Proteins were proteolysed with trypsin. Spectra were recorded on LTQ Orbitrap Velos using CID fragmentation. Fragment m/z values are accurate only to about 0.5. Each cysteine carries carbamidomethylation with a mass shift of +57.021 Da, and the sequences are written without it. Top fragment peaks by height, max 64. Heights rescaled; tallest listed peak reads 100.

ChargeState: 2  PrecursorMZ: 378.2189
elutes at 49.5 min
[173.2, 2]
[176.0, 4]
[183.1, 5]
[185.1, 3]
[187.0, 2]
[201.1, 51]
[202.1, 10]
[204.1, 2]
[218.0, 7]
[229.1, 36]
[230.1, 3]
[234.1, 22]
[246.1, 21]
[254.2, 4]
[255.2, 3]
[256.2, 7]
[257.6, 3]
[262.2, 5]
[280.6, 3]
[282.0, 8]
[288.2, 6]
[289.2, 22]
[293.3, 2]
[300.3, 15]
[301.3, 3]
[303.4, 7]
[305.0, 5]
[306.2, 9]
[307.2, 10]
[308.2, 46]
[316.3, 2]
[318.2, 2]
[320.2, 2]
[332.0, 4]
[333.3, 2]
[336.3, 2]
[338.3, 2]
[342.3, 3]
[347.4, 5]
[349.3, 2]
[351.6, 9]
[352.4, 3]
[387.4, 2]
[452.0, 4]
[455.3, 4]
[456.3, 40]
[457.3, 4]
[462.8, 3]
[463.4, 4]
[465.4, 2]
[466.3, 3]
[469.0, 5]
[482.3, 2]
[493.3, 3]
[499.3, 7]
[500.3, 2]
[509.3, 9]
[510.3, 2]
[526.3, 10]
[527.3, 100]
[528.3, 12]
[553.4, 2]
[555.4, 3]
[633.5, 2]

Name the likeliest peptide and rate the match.
  DLASIAR[+10.0083] (0.99)

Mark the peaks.
- 185.1: y(1)
- 201.1: a(2)
- 229.1: b(2)
- 256.2: y(2)
- 300.3: b(3)
- 456.3: y(4)
- 457.3: y(4) isotope
- 482.3: b(5)-H2O
- 509.3: y(5)-H2O
- 527.3: y(5)
- 528.3: y(5) isotope
- 553.4: b(6)-H2O

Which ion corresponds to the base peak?
The m/z 527.3 peak is y(5), meaning the last 5 residues (ASIAR), charge 1+.

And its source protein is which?
Thrombospondin-1 (THBS1, P07996), residues 190 to 196.